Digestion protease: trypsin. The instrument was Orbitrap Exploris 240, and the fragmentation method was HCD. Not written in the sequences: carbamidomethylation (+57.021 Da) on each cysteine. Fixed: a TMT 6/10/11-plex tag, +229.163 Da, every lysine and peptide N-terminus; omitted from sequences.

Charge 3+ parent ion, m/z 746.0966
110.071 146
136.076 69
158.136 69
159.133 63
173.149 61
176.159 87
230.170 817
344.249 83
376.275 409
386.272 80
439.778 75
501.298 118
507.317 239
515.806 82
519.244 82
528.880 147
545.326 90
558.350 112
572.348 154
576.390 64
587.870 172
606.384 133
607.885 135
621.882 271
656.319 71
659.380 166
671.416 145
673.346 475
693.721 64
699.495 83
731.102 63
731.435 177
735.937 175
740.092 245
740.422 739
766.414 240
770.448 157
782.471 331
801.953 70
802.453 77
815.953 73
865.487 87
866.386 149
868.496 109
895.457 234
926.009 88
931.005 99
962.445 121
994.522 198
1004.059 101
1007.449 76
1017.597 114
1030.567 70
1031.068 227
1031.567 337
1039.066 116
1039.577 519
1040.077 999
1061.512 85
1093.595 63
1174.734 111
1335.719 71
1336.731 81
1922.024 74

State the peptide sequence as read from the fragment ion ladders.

With m/z 746.0966 and charge 3+, the precursor has a neutral mass of 2235.268 Da.

y series read C-terminus first; origin at water plus a proton (19.018):
y1 376.275: +357.257 = K(+229.16)
y2 507.317: +131.042 = M
y3 606.384: +99.067 = V
y4 766.414: +160.030 = C(+57.02)
y5 895.457: +129.043 = E
y6 994.522: +99.065 = V
y7 1093.595: +99.073 = V
What is left from the last y ion to MH+: 1142.68 = a gap that this step does not resolve

b ions in order from the N-terminus, measured from a proton (1.007):
b1 386.272: +385.265 = R with the terminal +229.16
b2 501.298: +115.026 = D
b4 673.346: +172.048 = maybe D + G; order not shown

The complement of y 1093.595 lies 470.34 from b 673.346: maybe K(+229.16) + L/I; order not shown

Putting the steps together: RD<172.048><470.34>VVECVMK. This is not a full sequence.

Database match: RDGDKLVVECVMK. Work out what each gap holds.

172.048 = GD (calculated 172.048)
470.34 = K[TMT6plex]L (calculated 470.342)
Whole peptide: calculated 2235.269 Da, measured 2235.268.

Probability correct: 0.99
Identified fragments: 230.17 -> cleaved tag; 376.28 -> y1; 386.27 -> b1; 501.30 -> b2; 507.32 -> y2; 515.81 -> b5++; 572.35 -> b6++; 606.38 -> y3; 621.88 -> b7++; 656.32 -> b4-NH3; 671.42 -> b8++; 673.35 -> b4; 735.94 -> b9++; 740.09 -> prec-H2O+++; 740.42 -> prec-NH3+++; 766.41 -> y4; 782.47 -> y9++; 815.95 -> b10++; 865.49 -> b11++; 868.50 -> y11++; 895.46 -> y5; 926.01 -> y12++; 931.01 -> b12++; 994.52 -> y6; 1093.60 -> y7